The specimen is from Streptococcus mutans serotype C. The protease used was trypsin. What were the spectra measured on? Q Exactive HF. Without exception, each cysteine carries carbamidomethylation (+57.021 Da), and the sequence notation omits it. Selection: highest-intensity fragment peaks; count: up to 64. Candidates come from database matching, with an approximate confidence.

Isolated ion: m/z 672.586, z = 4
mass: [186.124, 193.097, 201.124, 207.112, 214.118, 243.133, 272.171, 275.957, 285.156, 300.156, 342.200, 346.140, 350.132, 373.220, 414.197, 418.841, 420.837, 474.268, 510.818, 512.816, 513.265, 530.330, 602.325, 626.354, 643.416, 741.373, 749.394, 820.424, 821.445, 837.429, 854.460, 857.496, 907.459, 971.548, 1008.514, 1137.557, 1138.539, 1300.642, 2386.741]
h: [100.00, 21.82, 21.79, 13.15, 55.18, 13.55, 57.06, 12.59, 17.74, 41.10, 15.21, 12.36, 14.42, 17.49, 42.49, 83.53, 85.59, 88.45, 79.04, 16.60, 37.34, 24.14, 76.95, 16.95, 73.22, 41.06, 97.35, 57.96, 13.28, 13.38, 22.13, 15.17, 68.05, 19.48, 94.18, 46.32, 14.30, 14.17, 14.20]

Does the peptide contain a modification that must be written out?
Modifications to report: none.

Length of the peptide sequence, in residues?
It contains 24 residues.

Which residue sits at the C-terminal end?
That is arginine (R).

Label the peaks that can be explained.
272.171 (y2+ +PR); 373.220 (y3+ +T); 474.268 (y4+ +T); 602.325 (y5+ +Q); 749.394 (y6+ +F); 820.424 (y7+ +A); 907.459 (y8+ +S); 1008.514 (y9+ +T); 1137.557 (y10+ +E); 1300.642 (y11+ +Y); 214.118 (b2+ +NV); 285.156 (b3+ +A); 414.197 (b4+ +E); 513.265 (b5+ +V); 626.354 (b6+ +L); 741.373 (b7+ +D); 854.460 (b8+ +I); 837.429 (b8-NH3+); 186.124 (a2+); 243.133 (int LE); 300.156 (int VAE); 342.200 (int EVL); 350.132 (int GYE)

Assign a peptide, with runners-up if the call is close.
NVAEVLDILESFGYETSAFQTTPR
Chance of being right: 99%

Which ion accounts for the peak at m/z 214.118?
At m/z 214.118: b2+, corresponding to the first 2 residues (NV), charge 1+.

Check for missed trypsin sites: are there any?
No missed sites.

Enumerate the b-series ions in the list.
b2, b3, b4, b5, b6, b7 and b8.

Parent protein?
Diacylglycerol kinase (IGS65_001005, A0AAX1K3L6), residues 24 to 47.